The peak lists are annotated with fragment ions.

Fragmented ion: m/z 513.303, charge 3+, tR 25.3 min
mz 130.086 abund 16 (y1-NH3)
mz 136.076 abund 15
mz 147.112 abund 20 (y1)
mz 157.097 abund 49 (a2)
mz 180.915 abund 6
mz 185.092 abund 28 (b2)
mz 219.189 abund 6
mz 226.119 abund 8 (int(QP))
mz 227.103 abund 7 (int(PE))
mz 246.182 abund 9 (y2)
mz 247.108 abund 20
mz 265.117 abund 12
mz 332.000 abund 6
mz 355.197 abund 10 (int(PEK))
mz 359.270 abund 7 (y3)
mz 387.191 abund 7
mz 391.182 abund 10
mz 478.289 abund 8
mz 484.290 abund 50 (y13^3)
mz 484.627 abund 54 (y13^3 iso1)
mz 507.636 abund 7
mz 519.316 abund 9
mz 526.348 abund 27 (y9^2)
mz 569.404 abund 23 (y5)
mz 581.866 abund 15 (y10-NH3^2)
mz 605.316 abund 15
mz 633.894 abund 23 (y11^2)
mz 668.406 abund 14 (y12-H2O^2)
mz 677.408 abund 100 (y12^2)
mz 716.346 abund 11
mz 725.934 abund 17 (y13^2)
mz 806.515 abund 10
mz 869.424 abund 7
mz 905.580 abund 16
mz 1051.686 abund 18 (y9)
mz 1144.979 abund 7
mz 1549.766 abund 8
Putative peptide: SPSSQPEKKPLLVK [99%]
PTMs: none; Bond coverage: 8 of 13; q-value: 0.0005; Organism: Mus musculus; Measured neutral mass: 1536.887 Da; Stretches of unproven order: S4-Q5, P6-K9, P10-L11

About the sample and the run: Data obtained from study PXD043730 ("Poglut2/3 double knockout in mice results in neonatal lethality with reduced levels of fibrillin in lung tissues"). The material is from Mus musculus. Protease: trypsin. Fragment spectra were generated by HCD and measured on Q Exactive.